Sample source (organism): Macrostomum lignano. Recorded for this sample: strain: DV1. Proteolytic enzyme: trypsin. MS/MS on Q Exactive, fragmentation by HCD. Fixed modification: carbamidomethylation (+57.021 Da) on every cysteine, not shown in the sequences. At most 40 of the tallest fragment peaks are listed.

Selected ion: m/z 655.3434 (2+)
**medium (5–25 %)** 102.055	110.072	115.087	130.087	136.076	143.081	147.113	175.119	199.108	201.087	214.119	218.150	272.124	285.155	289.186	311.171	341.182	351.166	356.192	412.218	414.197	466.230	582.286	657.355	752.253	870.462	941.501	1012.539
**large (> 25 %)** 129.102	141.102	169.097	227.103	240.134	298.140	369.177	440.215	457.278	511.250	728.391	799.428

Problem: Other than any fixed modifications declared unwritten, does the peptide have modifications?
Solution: Negative.

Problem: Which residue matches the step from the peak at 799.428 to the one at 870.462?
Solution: Between the peaks lies a gap of 71.034, matching alanine (A), for which the residue mass is 71.037.

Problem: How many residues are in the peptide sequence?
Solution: Number of residues: 15.

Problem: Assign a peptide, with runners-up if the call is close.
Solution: APEAAAAAAEPAAAK
Confidence in the match: 99%
Runners-up: none close

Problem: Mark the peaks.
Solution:
m/z 147.113: y1
m/z 218.150: y2
m/z 289.186: y3
m/z 457.278: y5
m/z 657.355: y7
m/z 728.391: y8
m/z 799.428: y9
m/z 870.462: y10
m/z 941.501: y11
m/z 1012.539: y12
m/z 169.097: b2
m/z 298.140: b3
m/z 369.177: b4
m/z 440.215: b5
m/z 511.250: b6
m/z 582.286: b7
m/z 129.102: y1-18
m/z 130.087: y1-17
m/z 351.166: b4-18
m/z 141.102: a2
m/z 341.182: a4
m/z 412.218: a5
m/z 115.087: internal AA-28
m/z 143.081: internal AA
m/z 199.108: internal PE-28
m/z 201.087: internal EA
m/z 214.119: internal AAA
m/z 227.103: internal PE
m/z 240.134: internal PAA
m/z 272.124: internal EAA
m/z 285.155: internal AAAA
m/z 311.171: internal PAAA
m/z 102.055: E immonium